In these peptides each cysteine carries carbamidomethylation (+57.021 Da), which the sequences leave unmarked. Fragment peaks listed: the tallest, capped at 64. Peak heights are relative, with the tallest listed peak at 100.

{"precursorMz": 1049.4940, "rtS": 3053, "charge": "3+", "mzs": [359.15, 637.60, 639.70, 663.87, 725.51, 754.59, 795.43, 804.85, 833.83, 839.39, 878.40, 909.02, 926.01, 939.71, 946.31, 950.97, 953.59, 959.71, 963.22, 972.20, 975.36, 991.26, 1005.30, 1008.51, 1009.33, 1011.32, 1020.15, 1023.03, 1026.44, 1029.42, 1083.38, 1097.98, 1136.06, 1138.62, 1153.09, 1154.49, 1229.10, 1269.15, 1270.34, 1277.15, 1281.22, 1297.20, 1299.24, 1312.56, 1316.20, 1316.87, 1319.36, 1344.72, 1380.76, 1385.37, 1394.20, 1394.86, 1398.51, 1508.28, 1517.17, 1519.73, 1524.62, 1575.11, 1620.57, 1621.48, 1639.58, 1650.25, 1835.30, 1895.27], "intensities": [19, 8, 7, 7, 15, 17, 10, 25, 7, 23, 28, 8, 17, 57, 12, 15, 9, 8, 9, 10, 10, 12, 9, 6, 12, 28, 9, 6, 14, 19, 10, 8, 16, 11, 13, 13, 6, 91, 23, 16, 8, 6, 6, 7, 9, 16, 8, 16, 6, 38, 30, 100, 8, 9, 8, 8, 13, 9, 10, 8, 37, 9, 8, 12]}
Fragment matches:
mz,ion
359.15,y3
725.51,y7
754.59,y14^2+
804.85,y15^2+
833.83,y16^2+
839.39,y8
878.40,b7
939.71,y18^2+
975.36,b8
1005.30,y19^2+
1083.38,y10
1097.98,b19^2+
1138.62,b9
1154.49,b20^2+
1269.15,b10
1270.34,b10 iso1
1316.87,b23^2+
1385.37,b25-H2O^2+
1394.86,b25^2+
1508.28,y27-H2O^2+
1517.17,y27^2+
1639.58,b14
Match: IM[Oxidation]PEEDM[Oxidation]PYMPDGTPVDIMLNPLGVPSR
Certainty: 0.90
Next best: IMPEEDM[Oxidation]PYM[Oxidation]PDGTPVDIMLNPLGVPSR [0.05]
Same sequence; the site is what is uncertain.
Monoisotopic mass: 3145.4480 Da
Mass error: +3.9 ppm
Matched intensity: 56%
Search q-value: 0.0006
Protein: DNA-directed RNA polymerase subunit beta (rpoB, A0A2T5IJE2)
Protein positions: 934-961
Neutral mass: 3145.460 Da

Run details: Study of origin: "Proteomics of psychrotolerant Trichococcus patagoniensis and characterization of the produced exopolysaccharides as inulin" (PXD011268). Sampled organism(s): Trichococcus patagoniensis. Recorded for this sample: strain: DSM 18806T; material: cells; treatment: growth at 30 °C; extract: French press lysate, in-gel tryptic digest; fraction: gel slice d. Enzyme: trypsin. Mass spectrometer: LTQ Orbitrap. Fragmentation method: CID. Fragment tolerance: 0.5 m/z.